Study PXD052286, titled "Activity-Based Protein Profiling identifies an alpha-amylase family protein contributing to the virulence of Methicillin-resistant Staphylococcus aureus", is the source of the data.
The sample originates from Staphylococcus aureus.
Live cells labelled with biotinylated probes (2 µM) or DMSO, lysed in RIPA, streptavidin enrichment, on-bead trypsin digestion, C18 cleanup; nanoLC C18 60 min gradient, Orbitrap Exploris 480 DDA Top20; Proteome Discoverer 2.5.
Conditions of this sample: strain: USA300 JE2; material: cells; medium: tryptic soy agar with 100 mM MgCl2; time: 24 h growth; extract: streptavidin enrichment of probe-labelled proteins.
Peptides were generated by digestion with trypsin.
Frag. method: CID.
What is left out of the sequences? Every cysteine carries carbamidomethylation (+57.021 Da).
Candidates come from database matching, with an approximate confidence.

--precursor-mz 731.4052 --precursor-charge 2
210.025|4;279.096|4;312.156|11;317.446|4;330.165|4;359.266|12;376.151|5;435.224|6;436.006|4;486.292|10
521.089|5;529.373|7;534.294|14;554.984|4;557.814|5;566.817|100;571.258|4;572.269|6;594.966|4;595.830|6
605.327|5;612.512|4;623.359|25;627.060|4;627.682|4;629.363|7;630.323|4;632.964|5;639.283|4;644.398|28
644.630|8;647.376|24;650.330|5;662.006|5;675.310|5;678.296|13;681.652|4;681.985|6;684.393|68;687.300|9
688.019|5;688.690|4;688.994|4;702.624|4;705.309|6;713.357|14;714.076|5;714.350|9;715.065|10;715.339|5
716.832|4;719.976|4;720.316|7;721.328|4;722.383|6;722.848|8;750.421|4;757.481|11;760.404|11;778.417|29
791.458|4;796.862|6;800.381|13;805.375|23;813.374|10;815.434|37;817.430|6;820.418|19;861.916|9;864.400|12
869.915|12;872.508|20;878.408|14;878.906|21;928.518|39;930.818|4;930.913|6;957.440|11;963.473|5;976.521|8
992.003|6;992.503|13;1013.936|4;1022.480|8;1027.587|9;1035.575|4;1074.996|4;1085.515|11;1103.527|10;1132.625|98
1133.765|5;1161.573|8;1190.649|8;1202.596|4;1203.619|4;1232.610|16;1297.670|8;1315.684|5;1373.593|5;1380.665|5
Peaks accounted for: {"y4": 486.29, "y6": 684.39, "y7": 815.43, "y8": 928.52, "y9": 1027.59, "y10": 1190.65, "y10 2+": 595.83, "b4": 435.22, "b5": 534.29, "b6": 647.38, "b7": 778.42, "b9": 976.52, "b6-H2O": 629.36, "b7-H2O": 760.40, "a7": 750.42}
Candidates, best first:
* TGIYVLMPTPELK (high, 99%)
Formula: C68H112N14O19S | Monoisotopic mass: 1460.7949 Da | Intensity explained: 25% | From protein: 4,4'-diapophytoene desaturase (4,4'-diaponeurosporene-forming) (crtN, Q99R76) | Organism: Staphylococcus aureus | Measured neutral mass: 1460.796 Da